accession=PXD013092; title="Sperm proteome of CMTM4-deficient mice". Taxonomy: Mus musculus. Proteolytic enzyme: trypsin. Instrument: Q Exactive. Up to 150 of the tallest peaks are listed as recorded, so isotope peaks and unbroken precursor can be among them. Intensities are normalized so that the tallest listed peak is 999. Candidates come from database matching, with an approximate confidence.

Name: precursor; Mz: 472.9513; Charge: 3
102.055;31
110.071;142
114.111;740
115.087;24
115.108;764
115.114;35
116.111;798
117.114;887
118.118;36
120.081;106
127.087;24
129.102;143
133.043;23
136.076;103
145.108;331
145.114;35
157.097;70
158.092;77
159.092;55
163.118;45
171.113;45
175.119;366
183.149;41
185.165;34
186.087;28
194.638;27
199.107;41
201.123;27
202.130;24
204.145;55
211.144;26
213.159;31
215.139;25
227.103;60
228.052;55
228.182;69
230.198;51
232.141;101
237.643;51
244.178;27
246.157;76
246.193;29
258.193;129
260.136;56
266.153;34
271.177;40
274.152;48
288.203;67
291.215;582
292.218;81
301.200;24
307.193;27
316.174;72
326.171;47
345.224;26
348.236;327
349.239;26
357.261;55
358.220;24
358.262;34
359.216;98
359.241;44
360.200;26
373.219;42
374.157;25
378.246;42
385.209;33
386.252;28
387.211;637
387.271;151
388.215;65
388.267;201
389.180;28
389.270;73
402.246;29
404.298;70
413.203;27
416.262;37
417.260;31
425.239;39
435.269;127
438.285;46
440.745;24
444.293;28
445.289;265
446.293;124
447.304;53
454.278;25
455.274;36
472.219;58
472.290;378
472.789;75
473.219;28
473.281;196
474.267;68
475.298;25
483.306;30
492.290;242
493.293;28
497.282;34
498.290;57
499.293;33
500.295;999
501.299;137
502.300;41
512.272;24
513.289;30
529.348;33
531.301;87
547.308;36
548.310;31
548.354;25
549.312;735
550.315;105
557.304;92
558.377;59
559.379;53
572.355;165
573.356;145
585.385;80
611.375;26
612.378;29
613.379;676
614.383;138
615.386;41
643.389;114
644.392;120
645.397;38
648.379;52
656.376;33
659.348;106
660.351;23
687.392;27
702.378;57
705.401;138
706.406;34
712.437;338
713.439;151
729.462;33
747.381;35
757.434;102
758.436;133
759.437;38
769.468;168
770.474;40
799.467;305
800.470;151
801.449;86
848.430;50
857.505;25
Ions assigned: y1 = 291.215; y2 = 348.236; y3 = 435.269; y4 = 492.290; y5 = 549.312; y6 = 648.379; y7 = 705.401; b1 = 202.130; b2 = 316.174; b3 = 387.211; b4 = 500.295; b5 = 613.379; b7 = 769.468; y3-18 = 417.260; y4-18(2+) = 237.643; y5-18 = 531.301; y5-18(2+) = 266.153; y7-18 = 687.392; a3 = 359.216; a5 = 585.385; int VG-28 = 129.102; int VG = 157.097; int NA-28 = 158.092; int LV-28 = 185.165; int NA = 186.087; int LV = 213.159; cleaved tag = 145.108; tag reporter = 114.111; tag reporter = 115.108; tag reporter = 115.114; tag reporter = 116.111; tag reporter = 117.114; tag reporter M+1 = 118.118; y1 M+1 = 292.218; y2 M+1 = 349.239; b3 M+1 = 388.215; y4 M+1 = 493.293; b4 M+1 = 501.299; b4 M+2 = 502.300; y5 M+1 = 550.315; b5 M+1 = 614.383; b5 M+2 = 615.386; y7 M+1 = 706.406; b7 M+1 = 770.474
Ranking:
1. (+144.10)-GNALLVGVGGSGK(+144.10) (99%)
Calculated monoisotopic mass: 1415.8340 Da; Mass error: -1.4 ppm; Explained intensity: 57%; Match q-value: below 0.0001; Neutral mass: 1415.832 Da; Order not fixed by the main ion series: none